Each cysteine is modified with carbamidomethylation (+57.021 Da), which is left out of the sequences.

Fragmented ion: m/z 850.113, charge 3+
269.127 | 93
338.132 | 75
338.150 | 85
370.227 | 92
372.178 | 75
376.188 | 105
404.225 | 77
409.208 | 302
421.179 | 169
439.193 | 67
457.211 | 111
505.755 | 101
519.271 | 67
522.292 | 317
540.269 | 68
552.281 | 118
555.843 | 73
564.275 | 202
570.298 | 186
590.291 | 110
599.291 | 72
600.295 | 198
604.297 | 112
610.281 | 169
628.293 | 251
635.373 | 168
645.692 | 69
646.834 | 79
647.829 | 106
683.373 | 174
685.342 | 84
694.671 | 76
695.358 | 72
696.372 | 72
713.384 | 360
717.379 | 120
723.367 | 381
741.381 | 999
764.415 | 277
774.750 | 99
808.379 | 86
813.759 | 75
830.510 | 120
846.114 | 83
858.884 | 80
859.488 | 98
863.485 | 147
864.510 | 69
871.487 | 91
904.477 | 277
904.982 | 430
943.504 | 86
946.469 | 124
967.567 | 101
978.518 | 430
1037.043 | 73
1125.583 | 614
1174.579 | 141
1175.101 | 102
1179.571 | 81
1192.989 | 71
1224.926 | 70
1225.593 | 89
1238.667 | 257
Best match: EGVGN[Deamidated]GLIPGNSTLIFDVELLDFK [0.35]; EGVGN[Deamidated]GLIPGNSTLLFDVELLDFK [0.35]
Leucine and isoleucine cannot be told apart here.
Observed mass: 2547.317 Da
Assigned peaks (best match): {"y3 +DFK": 409.21, "y4 +L": 522.29, "y5 +L": 635.37, "y6 +E": 764.42, "y7 +V": 863.49, "y8 +D": 978.52, "y9 +F": 1125.58, "y10 +I": 1238.67, "y16^2+": 904.48, "b7": 628.29, "b8 +I": 741.38, "b7-H2O": 610.28, "b8-H2O": 723.37, "b13-H2O": 1179.57, "a7": 600.30, "a8": 713.38, "int(IFD)": 376.19, "y16^2+ 13C": 904.98}

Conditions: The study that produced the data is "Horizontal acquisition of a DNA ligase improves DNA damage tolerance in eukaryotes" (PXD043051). The biological source of the sample is Adineta vaga. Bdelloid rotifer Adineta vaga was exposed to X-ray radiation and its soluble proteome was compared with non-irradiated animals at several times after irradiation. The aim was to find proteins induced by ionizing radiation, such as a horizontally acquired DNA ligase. Conditions of this sample: material: whole animal soluble protein extract. The protease used was trypsin. The data come from timsTOF Pro.